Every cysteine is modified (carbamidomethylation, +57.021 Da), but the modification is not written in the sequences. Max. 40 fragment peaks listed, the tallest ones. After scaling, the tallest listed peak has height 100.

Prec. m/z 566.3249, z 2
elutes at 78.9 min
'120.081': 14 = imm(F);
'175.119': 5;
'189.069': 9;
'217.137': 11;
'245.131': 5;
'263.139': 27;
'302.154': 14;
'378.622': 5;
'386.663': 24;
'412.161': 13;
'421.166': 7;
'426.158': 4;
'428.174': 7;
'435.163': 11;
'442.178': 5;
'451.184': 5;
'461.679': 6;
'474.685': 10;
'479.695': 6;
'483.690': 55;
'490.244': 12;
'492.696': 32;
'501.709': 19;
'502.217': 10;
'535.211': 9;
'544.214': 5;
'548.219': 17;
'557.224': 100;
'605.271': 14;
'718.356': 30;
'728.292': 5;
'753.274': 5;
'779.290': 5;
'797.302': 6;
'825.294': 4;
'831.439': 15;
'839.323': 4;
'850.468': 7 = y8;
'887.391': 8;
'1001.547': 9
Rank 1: APLFSGLIEGK - low
Precursor neutral mass: 1130.635 Da
Further peaks fit a co-eluting peptide: MGLILDMSPR (2+), giving y1 at 175.12, b2 at 189.07, b3 at 302.15, y4 at 490.24, y5 at 605.27, y6 at 718.36, y7 at 831.44, y9 at 1001.55

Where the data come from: Species of origin: Moorella thermoacetica ATCC 39073. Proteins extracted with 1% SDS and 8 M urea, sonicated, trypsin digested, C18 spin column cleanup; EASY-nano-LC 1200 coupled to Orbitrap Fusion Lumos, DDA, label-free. Recorded for this sample: strain: ATCC 39073. Cleavage enzyme: trypsin. Acquisition: HCD on Orbitrap Fusion Lumos.